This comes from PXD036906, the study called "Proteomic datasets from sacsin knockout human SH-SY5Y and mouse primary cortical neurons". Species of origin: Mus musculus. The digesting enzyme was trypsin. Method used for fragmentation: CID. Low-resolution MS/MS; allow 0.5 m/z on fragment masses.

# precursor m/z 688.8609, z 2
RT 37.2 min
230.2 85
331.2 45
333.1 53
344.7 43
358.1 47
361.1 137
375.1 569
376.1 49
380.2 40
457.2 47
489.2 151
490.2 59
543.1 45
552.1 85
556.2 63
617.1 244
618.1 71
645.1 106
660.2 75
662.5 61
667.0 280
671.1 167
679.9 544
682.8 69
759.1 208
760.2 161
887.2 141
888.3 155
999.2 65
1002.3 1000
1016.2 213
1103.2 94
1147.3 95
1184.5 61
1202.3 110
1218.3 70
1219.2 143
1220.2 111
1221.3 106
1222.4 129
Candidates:
1. [+229.1629]-MQQAAQDTVR | 99%
Monoisotopic mass: 1375.7081 Da
Intensity explained: 68%
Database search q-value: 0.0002
Residues whose order the peaks leave open: none
Fragment ions:
ion	m/z
y3	375.1
y8	888.3
y9	1016.2
b1	361.1
b2	489.2
b3	617.1
b5	759.1
b6	887.2
b7	1002.3
b8	1103.2
b9	1202.3
y3-NH3	358.1
y9-NH3	999.2
b9-H2O	1184.5
a1	333.1
a4	660.2
b4-NH3 or y6-H2O	671.1
precursor-H2O 2+	679.9
y3 13C	376.1